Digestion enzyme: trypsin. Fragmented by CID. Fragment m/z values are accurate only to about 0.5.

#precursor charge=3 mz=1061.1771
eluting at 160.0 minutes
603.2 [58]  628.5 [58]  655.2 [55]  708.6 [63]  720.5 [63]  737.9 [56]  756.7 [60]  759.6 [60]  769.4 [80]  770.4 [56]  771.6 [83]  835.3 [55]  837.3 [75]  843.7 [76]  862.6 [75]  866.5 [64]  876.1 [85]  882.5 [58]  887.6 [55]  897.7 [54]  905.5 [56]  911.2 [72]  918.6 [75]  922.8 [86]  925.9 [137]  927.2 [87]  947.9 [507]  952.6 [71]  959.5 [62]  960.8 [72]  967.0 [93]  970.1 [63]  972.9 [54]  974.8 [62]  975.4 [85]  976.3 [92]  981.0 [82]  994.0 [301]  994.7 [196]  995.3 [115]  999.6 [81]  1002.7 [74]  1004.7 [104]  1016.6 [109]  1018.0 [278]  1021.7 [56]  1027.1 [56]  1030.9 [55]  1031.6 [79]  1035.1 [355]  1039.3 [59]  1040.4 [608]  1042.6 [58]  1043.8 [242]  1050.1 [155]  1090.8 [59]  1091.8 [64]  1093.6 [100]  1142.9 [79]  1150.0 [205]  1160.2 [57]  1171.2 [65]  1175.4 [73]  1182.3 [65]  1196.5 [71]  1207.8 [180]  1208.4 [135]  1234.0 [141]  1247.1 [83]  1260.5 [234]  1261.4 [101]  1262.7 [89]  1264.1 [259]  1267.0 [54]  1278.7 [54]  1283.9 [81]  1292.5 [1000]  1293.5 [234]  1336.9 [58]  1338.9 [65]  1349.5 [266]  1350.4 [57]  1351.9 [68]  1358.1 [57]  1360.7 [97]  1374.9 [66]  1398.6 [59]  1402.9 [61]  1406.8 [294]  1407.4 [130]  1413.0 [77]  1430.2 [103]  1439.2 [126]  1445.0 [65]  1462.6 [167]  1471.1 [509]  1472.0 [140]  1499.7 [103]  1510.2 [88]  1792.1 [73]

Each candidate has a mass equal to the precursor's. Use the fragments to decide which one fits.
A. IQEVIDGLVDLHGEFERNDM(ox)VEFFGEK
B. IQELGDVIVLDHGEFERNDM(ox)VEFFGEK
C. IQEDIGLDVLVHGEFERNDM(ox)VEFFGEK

C, i.e. IQEDIGLDVLVHGEFERNDM(ox)VEFFGEK. Per candidate, the matched b and y ions number 11 for A, 11 for B and 14 for C.

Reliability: confident, 99%
Ion assignments: 769.4 [b7], 925.9 [y15++], 967.0 [b17-H2O++], 976.3 [b17++], 981.0 [y25+++], 994.0 [y16++], 1043.8 [y17++], 1150.0 [y19++], 1292.5 [y22++], 1471.1 [y25++], 1499.7 [y12-NH3]